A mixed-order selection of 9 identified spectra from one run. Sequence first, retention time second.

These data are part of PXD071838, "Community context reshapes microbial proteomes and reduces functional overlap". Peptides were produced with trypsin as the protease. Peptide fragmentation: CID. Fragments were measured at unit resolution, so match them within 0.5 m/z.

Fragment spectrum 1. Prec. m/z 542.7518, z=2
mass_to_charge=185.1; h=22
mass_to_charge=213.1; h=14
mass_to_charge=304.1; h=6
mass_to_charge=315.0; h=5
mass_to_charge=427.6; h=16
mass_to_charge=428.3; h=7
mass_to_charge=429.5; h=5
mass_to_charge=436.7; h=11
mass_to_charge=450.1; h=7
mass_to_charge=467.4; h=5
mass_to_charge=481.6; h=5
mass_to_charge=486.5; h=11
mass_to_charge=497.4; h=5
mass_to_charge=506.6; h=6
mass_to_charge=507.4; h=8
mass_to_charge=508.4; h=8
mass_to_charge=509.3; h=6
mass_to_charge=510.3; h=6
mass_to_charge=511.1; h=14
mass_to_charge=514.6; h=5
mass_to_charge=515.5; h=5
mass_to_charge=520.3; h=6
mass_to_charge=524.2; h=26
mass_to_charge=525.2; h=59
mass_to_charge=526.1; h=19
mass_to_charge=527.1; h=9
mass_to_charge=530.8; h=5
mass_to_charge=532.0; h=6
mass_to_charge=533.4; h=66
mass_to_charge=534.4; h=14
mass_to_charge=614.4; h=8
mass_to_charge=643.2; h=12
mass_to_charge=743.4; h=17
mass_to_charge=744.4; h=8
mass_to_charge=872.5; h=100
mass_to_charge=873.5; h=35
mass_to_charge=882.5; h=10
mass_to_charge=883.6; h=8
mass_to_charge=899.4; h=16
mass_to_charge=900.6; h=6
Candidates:
- LVEEM[Oxidation]YER (99%)
Interpreted peaks:
185.1	a2
213.1	b2
304.1	y2
436.7	y6++
467.4	y3
486.5	y7++
533.4	precursor-H2O++
614.4	y4
743.4	y5
744.4	y5 isotope
872.5	y6
873.5	y6 isotope
882.5	a7
Elution time: 26.1 minutes

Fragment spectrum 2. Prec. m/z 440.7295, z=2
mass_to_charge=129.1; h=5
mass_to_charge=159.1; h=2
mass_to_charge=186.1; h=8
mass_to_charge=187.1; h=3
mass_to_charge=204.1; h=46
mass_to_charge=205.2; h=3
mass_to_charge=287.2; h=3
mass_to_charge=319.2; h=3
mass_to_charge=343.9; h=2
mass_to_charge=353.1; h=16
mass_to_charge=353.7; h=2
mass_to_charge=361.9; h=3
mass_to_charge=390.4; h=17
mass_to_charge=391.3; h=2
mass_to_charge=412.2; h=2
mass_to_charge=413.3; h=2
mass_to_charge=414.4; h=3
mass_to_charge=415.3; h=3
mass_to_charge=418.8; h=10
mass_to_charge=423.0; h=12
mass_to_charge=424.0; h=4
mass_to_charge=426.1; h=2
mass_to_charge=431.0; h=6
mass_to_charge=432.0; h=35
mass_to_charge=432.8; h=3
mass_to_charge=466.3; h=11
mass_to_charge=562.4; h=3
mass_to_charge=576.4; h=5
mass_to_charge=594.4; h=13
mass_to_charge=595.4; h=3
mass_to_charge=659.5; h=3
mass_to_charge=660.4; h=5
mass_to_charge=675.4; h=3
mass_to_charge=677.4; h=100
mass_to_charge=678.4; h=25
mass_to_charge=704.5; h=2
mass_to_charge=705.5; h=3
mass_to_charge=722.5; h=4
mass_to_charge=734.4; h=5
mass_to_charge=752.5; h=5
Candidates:
- TGQKFDGK (99%)
Interpreted peaks:
129.1	y1-H2O
159.1	b2
186.1	y2-H2O
204.1	y2
287.2	b3
319.2	y3
361.9	y6++
390.4	y7++
415.3	b4
432.0	precursor-H2O++
466.3	y4
562.4	b5
576.4	y5-H2O
594.4	y5
595.4	y5 isotope
659.5	b6-H2O
660.4	b6-NH3
677.4	b6
678.4	b6 isotope
704.5	y6-H2O
722.5	y6
734.4	b7
Elution time: 11.1 minutes

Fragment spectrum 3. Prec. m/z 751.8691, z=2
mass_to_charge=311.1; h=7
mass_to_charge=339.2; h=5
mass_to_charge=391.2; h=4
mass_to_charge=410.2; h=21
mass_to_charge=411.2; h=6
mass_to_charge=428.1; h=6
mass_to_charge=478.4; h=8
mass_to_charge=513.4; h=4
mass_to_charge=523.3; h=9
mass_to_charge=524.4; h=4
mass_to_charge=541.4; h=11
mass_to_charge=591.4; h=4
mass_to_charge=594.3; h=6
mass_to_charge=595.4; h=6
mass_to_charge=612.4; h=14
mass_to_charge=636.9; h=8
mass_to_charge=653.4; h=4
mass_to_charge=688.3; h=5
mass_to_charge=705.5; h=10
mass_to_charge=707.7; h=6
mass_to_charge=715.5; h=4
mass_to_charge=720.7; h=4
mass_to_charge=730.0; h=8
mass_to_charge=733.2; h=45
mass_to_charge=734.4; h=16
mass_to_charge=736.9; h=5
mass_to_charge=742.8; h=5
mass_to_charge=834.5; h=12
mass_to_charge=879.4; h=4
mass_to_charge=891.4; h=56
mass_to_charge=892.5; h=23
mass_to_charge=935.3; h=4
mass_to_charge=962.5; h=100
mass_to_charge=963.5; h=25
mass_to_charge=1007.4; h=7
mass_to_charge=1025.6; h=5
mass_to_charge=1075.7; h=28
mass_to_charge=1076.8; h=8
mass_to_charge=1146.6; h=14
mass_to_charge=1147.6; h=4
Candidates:
- ENLAIAGENISDEK (99%)
Interpreted peaks:
339.2	b3-H2O
391.2	y3
410.2	b4-H2O
478.4	y4
513.4	a5
523.3	b5-H2O
541.4	b5
591.4	y5
594.3	b6-H2O
595.4	b6-NH3
612.4	b6
688.3	y6-NH3
705.5	y6
834.5	y7
891.4	y8
892.5	y8 isotope
962.5	y9
963.5	y9 isotope
1025.6	b10
1075.7	y10
1076.8	y10 isotope
1146.6	y11
1147.6	y11 isotope
Elution time: 44.2 minutes

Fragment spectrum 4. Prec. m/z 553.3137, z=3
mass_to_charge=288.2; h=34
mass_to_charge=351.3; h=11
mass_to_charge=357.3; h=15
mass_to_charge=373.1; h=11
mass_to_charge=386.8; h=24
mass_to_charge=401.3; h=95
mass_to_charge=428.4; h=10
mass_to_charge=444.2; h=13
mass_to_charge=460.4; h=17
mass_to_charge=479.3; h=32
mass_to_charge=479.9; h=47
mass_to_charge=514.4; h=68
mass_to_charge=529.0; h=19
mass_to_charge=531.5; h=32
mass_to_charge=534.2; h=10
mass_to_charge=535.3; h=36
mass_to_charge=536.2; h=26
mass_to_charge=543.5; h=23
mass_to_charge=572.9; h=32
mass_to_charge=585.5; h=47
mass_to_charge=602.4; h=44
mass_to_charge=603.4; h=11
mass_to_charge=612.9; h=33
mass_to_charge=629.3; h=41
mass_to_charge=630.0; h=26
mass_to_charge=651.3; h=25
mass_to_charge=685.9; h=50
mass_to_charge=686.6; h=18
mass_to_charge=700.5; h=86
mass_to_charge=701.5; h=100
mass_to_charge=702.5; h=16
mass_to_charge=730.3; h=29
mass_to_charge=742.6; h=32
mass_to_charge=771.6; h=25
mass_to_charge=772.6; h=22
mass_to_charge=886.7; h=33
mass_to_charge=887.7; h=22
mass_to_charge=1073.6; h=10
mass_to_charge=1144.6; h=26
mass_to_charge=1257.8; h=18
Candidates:
- AQFLAAVADADALIIR (99%)
Interpreted peaks:
288.2	y2
386.8	b8++
401.3	y3
444.2	b9++ or y8++
460.4	b4
479.3	y9++
514.4	y4
529.0	y10++
531.5	b5
572.9	b12++
585.5	y5
602.4	b6
603.4	b6 isotope
629.3	b13++
685.9	b14++
700.5	y6
701.5	b7
702.5	b7 isotope
730.3	y14++
742.6	b15++
771.6	y7
886.7	y8
887.7	y8 isotope
1073.6	b11
1144.6	b12
1257.8	b13
Elution time: 77.2 minutes

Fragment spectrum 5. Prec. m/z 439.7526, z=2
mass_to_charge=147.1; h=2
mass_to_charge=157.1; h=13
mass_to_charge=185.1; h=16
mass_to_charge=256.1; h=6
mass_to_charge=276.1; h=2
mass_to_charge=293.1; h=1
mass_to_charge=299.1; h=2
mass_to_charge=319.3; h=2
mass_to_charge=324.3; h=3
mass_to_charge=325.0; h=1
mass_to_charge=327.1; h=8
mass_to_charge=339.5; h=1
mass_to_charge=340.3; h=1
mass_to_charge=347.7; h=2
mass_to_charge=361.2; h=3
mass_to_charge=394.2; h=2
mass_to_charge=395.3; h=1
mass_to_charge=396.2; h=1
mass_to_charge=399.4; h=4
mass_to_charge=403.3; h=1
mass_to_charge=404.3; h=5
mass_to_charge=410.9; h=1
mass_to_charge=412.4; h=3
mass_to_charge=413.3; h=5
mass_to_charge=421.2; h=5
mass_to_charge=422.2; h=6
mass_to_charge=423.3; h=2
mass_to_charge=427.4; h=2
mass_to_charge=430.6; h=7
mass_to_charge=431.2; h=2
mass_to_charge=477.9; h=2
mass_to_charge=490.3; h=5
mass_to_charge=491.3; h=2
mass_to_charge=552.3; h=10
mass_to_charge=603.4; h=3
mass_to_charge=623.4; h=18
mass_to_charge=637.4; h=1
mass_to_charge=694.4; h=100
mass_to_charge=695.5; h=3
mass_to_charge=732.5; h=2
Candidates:
- ALAAIYEK (99%)
Interpreted peaks:
147.1	y1
157.1	a2
185.1	b2
256.1	b3
276.1	y2
327.1	b4
347.7	y6++
404.3	y7++
412.4	a5
421.2	y3-H2O
552.3	y4
603.4	b6
623.4	y5
694.4	y6
695.5	y6 isotope
732.5	b7
Elution time: 32.6 minutes

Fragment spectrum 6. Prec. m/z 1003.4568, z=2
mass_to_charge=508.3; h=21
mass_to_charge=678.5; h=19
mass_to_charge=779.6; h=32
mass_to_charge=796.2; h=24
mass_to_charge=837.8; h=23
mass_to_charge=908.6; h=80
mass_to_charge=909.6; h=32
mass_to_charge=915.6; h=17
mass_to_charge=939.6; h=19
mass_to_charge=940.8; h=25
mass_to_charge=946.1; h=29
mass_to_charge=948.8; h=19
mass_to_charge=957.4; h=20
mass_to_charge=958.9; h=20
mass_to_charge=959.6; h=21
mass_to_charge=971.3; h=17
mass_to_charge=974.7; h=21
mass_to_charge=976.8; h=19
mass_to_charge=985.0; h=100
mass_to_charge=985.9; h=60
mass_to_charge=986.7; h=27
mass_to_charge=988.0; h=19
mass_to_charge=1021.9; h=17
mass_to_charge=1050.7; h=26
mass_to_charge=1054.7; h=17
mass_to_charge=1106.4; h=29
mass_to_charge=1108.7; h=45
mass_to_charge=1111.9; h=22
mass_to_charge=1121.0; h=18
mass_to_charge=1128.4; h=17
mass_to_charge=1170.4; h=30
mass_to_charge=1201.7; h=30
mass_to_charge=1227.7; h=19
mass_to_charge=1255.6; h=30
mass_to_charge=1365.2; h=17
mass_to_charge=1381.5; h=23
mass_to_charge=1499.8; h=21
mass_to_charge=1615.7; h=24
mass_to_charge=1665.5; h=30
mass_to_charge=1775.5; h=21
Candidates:
- YDLDEDFSIETAVEFGR (99%)
Interpreted peaks:
508.3	y4
678.5	y6
779.6	y7
908.6	y8
909.6	y8 isotope
1021.9	y9
1108.7	y10
1227.7	b10
1255.6	y11
1499.8	y13
Elution time: 85.7 minutes

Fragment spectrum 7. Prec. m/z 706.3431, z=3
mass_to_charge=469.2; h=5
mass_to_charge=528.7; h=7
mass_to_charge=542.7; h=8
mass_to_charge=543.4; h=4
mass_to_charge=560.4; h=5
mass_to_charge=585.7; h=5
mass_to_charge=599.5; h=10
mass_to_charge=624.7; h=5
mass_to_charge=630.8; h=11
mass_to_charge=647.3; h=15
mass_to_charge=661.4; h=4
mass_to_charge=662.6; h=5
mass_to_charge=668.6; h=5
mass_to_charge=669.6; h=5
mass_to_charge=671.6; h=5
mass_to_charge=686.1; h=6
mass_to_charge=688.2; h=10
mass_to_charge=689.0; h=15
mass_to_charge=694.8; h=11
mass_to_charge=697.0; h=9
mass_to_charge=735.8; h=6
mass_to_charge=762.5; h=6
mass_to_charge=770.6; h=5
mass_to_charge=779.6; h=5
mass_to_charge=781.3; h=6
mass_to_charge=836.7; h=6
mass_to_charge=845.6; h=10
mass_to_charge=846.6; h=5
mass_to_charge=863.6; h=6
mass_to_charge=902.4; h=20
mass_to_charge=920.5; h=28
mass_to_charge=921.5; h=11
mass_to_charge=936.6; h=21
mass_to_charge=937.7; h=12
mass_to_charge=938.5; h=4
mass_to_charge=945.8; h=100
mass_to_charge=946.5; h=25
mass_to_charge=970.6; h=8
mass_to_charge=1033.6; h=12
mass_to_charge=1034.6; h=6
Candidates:
- NISIEKDHFIGTDSPDNSK (99%)
Interpreted peaks:
560.4	y5
599.5	b10++
630.8	y17+++
647.3	y6
762.5	y7
779.6	b14++
845.6	y15++
863.6	y8
902.4	y16++ or y9-H2O
920.5	y9
921.5	y9 isotope
936.6	y17-H2O++
945.8	y17++
1033.6	y10
1034.6	y10 isotope
Elution time: 41.0 minutes

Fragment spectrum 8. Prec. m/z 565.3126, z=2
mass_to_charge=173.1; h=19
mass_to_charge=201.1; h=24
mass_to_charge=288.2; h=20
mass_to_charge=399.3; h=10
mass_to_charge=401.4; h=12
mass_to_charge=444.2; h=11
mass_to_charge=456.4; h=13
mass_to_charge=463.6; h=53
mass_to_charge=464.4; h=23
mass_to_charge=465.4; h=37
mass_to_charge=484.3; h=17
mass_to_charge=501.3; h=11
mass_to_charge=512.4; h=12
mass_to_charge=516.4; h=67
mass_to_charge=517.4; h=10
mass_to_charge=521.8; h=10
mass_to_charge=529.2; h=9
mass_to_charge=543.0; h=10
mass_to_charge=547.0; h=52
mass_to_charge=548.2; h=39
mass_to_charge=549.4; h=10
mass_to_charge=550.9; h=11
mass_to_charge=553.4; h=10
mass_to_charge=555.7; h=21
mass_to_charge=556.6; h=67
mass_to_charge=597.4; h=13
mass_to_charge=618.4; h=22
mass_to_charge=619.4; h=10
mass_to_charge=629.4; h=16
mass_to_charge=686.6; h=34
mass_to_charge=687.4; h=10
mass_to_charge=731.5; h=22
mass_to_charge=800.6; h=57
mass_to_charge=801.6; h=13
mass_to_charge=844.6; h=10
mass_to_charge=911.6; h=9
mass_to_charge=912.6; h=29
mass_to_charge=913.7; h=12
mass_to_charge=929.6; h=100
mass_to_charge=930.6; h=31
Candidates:
- SIENGIDIIR (99%)
Interpreted peaks:
173.1	a2
201.1	b2
288.2	y2
401.4	y3
444.2	b4
465.4	y8++
484.3	b5-NH3
501.3	b5
516.4	y4
517.4	y4 isotope
521.8	y9++
556.6	precursor-H2O++
597.4	b6-NH3
629.4	y5
686.6	y6
687.4	y6 isotope
800.6	y7
801.6	y7 isotope
911.6	y8-H2O
912.6	y8-NH3
913.7	y8-NH3 isotope
929.6	y8
930.6	y8 isotope
Elution time: 50.0 minutes

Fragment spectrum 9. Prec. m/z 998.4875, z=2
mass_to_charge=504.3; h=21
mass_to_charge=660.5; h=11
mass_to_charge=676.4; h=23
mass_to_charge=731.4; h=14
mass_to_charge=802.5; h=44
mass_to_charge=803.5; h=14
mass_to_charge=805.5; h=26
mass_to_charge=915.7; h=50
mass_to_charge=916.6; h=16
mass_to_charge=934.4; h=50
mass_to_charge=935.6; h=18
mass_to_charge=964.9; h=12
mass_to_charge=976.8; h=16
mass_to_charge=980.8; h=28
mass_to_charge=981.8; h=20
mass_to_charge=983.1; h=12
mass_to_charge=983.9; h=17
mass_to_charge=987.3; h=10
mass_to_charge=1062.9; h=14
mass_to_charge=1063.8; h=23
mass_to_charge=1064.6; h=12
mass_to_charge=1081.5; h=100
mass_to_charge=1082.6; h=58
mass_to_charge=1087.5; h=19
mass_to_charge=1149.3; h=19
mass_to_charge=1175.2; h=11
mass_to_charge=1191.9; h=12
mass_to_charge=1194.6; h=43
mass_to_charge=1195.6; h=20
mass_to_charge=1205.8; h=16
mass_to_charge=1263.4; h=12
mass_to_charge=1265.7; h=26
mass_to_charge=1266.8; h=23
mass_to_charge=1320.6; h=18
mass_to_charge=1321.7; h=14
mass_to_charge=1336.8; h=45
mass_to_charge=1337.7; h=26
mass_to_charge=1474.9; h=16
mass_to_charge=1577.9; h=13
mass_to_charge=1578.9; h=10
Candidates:
- DGFVQIAAIFEETANNEK (99%)
Interpreted peaks:
504.3	y4
660.5	b6
676.4	y6
731.4	b7
802.5	b8
803.5	b8 isotope
805.5	y7
915.7	b9
916.6	b9 isotope
934.4	y8
935.6	y8 isotope
1081.5	y9
1082.6	y9 isotope
1194.6	y10
1195.6	y10 isotope
1265.7	y11
1266.8	y11 isotope
1320.6	b12
1321.7	b12 isotope
1336.8	y12
1337.7	y12 isotope
1577.9	y14
1578.9	y14 isotope
Elution time: 79.0 minutes